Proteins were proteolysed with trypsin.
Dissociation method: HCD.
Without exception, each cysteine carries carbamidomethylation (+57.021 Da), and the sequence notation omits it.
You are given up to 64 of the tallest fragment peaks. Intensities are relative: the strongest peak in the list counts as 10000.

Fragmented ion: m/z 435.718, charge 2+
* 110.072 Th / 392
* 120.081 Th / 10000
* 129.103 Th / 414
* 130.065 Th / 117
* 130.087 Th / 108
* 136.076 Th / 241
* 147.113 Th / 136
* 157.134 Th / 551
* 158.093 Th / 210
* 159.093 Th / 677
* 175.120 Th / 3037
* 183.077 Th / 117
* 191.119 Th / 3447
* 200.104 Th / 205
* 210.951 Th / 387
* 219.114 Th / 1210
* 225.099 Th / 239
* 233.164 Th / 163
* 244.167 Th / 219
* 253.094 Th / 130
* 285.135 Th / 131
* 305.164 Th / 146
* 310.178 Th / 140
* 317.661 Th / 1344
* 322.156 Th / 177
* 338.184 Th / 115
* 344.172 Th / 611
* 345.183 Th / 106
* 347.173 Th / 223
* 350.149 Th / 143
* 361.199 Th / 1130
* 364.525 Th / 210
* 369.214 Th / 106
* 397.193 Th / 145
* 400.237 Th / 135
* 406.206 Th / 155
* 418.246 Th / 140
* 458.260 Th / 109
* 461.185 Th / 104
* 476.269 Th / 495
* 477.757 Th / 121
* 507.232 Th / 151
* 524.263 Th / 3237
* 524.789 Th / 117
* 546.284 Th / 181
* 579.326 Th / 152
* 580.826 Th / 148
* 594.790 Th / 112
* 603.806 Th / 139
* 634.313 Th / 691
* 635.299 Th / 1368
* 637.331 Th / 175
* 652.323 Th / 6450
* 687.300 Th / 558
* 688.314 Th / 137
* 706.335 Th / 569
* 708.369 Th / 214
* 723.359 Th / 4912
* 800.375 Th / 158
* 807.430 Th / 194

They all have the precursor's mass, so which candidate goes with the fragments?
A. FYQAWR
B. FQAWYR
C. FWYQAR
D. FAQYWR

Final answer: D, FAQYWR.

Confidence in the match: 99%
Fragment ions: {"immonium F": 120.08, "immonium Y": 136.08, "y(1)-NH3": 158.09, "immonium W": 159.09, "y(1)": 175.12, "a(2)": 191.12, "int. AQ": 200.10, "b(2)": 219.11, "int. YW-CO": 322.16, "y(2)-NH3": 344.17, "b(3)": 347.17, "int. YW": 350.15, "y(2)": 361.20, "y(3)-NH3": 507.23, "y(3)": 524.26, "y(4)-H2O": 634.31, "y(4)-NH3": 635.30, "y(4)": 652.32, "y(5)-NH3": 706.34, "y(5)": 723.36}